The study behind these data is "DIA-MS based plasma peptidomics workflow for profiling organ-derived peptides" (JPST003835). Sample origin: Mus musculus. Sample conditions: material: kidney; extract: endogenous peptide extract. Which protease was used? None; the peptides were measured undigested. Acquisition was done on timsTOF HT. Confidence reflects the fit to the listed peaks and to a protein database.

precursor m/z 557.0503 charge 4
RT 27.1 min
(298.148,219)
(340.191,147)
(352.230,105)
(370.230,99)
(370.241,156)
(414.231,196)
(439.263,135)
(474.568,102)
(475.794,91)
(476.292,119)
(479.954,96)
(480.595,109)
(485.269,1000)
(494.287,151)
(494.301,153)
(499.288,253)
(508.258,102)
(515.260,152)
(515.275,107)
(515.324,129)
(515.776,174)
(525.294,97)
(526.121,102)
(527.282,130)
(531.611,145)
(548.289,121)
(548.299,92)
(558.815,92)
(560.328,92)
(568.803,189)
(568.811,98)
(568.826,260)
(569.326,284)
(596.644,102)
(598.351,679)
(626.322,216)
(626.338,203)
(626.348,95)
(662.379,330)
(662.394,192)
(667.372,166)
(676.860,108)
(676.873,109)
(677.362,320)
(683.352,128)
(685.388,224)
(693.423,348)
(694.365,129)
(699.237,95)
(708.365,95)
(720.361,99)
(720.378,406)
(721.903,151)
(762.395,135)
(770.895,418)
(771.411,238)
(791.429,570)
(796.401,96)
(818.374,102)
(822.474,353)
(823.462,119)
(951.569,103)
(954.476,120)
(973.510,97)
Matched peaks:
mz,ion
352.230,b4-H2O
370.241,b4
414.231,internal AKVD
475.794,y8++
476.292,y4-H2O
480.595,y12+++
485.269,b5
494.301,y4
515.260,internal WKEA
568.826,y9++
569.326,y9++ isotope
598.351,b6
626.338,y10++
667.372,b7-H2O
676.860,y11++
685.388,b7
693.423,y6
720.378,y12++
762.395,y13-NH3++
770.895,y13++
822.474,y7
Peptide: AAKVDLSTSTDWKEAKSFLK
Confidence: firm, 99%
Mods: none | Calculated monoisotopic mass: 2224.1739 Da | Error: -0.8 ppm | Cleavages seen: 12 of 19 | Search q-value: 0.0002 | From protein: ADP-ribose glycohydrolase MACROD1 (Macrod1, Q922B1) | Location: 82-101 | Stretches of unproven order: A1-V4, A15-K16, S17-K20